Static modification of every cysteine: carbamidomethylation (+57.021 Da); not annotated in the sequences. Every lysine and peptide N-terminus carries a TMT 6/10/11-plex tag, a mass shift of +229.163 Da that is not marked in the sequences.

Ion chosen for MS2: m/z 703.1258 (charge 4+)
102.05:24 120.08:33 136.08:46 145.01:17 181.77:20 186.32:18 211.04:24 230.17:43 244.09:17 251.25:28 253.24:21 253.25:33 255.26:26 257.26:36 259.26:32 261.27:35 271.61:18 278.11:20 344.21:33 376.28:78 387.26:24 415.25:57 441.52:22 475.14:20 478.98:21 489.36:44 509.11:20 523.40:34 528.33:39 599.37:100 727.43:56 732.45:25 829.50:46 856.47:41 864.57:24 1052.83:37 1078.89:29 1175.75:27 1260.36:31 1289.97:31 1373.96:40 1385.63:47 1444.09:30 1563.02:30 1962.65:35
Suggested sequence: NALAQETEVELYNEFPDQIK
Estimated probability: 0.90
Modified residues: only the fixed ones
Mass error: +5.5 ppm
Bond coverage: 10 of 19
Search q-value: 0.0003
From protein: Ras-related protein Rab-7A (MGAL_10B050354, A0A8B6GX49)
Protein positions: 172-191
Precursor neutral mass: 2808.474 Da
Order taken from the database: T7-F15, D17-Q18
Ion assignments:
* 102.05 = imm(E)
* 120.08 = imm(F)
* 136.08 = imm(Y)
* 230.17 = intact tag
* 244.09 = internal NE
* 278.11 = internal YN
* 344.21 = b1
* 376.28 = y1
* 387.26 = a2
* 415.25 = b2
* 489.36 = y2
* 528.33 = b3
* 599.37 = b4
* 727.43 = b5
* 732.45 = y4
* 829.50 = y5
* 856.47 = b6

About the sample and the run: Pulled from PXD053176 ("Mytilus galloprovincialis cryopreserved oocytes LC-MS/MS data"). Species sampled: Mytilus galloprovincialis. The sample: material: oocytes; multiplexed conditions: seawater control, DMSO 1.5 M, ethylene glycol 1.5 M, each cryoprotectant with flash freezing or monitored slow freezing; fraction: 3. For digestion, trypsin was used. Acquired on LTQ Orbitrap Elite.